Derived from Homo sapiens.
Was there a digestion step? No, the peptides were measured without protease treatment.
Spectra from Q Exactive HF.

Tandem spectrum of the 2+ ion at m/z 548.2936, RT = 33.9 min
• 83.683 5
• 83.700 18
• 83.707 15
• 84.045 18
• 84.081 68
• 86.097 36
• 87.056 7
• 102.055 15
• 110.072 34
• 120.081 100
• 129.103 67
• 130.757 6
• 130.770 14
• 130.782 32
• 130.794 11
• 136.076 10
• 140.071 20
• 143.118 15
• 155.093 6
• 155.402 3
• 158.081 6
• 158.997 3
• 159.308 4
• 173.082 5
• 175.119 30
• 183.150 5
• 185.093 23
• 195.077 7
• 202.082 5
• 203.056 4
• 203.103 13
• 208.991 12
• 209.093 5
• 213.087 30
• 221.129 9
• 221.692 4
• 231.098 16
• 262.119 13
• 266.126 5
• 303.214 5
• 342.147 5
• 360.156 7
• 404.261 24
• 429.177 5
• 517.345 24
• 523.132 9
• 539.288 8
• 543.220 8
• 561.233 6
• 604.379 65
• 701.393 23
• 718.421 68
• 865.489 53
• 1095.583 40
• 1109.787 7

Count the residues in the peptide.
Number of residues: 9.

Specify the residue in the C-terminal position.
Arginine, symbol R.

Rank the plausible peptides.
1) ETFNSITKR	confident, 99%

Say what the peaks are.
84.045 = imm E-H2O | 84.081 = imm K-NH3 | 86.097 = imm L/I | 87.056 = imm N | 102.055 = a1 | 120.081 = imm F | 175.119 = y1 | 202.082 = internal NS | 203.103 = a2 | 213.087 = b2-H2O | 231.098 = b2 | 262.119 = internal FN | 303.214 = y2 | 360.156 = b3-H2O | 404.261 = y3 | 517.345 = y4 | 539.288 = prec-H2O++ | 561.233 = b5-H2O | 604.379 = y5 | 701.393 = y6-NH3 | 718.421 = y6 | 865.489 = y7 | 1095.583 = prec

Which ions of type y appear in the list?
y1, y2, y3, y4, y5, y6 and y7.

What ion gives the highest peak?
m/z 120.081 is assigned as imm F, that is, the immonium ion of phenylalanine.

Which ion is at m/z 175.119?
The annotation at m/z 175.119 is y1, which stands for the last residue (R), charge 1+.